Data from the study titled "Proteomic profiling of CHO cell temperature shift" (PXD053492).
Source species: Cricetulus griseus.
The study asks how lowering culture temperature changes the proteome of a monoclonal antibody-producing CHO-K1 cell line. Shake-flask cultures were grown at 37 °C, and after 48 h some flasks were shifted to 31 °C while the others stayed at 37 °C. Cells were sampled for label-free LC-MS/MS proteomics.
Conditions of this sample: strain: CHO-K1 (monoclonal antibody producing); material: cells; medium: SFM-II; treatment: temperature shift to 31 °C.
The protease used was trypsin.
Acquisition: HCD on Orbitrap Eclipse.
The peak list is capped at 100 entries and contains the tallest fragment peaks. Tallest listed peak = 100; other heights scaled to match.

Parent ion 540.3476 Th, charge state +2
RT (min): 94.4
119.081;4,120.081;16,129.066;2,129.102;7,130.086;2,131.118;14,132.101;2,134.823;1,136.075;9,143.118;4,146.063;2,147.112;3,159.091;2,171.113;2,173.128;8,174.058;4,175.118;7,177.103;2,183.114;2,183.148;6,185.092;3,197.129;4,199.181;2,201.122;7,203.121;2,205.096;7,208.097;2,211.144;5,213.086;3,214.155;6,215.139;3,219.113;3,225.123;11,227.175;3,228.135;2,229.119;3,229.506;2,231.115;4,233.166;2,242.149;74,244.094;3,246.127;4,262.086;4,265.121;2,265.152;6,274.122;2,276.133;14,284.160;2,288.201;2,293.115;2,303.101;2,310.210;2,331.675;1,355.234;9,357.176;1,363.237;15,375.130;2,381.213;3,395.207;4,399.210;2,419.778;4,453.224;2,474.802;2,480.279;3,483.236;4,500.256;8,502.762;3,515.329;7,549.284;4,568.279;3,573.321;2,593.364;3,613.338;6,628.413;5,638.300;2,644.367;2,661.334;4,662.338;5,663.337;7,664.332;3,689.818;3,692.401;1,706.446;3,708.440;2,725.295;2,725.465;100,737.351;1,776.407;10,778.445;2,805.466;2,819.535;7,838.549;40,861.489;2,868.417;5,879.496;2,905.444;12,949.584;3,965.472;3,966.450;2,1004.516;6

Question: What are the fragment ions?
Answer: 175.12 y1; 288.20 y2; 515.33 y4; 628.41 y5; 725.47 y6; 363.24 y6²⁺; 838.55 y7; 419.78 y7²⁺; 242.15 b2; 355.23 b3; 708.44 y6-NH3; 949.58 y8-NH3; 225.12 b2-NH3; 214.16 a2; 183.15 int LP-CO; 211.14 int LP; 228.14 int VQ; 310.21 int PIV

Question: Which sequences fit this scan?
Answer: IQLPIVQLR [99%]
Probably co-isolated: AGLNEMVEYITHSR/3 at m/z 540.60, with 129.07 b2; 399.21 y3; 500.26 y4; 613.34 y5; 776.41 y6; 905.44 y7; 1004.52 y8